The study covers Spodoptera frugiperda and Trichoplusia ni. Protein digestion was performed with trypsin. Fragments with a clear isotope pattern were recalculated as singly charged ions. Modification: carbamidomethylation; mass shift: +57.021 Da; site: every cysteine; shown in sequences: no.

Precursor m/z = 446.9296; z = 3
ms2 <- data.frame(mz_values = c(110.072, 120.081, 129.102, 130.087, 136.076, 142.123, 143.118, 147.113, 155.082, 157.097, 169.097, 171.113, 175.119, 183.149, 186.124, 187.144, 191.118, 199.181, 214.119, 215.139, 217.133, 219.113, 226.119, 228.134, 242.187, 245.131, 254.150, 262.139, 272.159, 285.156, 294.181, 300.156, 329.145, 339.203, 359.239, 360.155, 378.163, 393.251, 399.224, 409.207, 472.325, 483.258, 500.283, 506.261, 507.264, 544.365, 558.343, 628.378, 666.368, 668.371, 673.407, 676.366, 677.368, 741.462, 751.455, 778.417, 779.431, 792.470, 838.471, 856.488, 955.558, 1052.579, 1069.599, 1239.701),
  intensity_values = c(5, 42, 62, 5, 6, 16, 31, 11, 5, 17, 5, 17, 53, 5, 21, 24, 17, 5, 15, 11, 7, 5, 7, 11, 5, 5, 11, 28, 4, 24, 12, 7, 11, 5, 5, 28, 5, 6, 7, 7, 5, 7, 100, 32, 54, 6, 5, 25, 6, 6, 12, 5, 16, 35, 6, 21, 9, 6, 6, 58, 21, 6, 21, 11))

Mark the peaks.
y1 175.119 | y4 500.283 | y5 628.378 | y6 741.462 | y7 856.488 | y8 955.558 | y9 1069.599 | y11 1239.701 | b2 157.097 | y4-NH3 483.258 | y7-H2O 838.471 | y9-NH3 1052.579 | a2 129.102 | a3 242.187 | internal GL-CO 143.118 | internal GL 171.113 | internal NV-CO 186.124 | internal NV 214.119 | internal LN 228.134 | internal GLN 285.156 | internal NVD 329.145

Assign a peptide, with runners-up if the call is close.
VGLNVDLKPIDR
Confidence: 0.99

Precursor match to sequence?
m/z calculated: 446.9295. Resulting error: +0.2 ppm.

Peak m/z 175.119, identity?
m/z 175.119 is due to y1, that is, the last residue (R), charge 1+.

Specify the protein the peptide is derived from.
Uncharacterized protein LOC118261880 isoform X1 (LOC118261880, A0A9R0CTI2, Spodoptera frugiperda), residues 490 to 501; number of other genes with the same peptide: 1.

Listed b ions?
b2.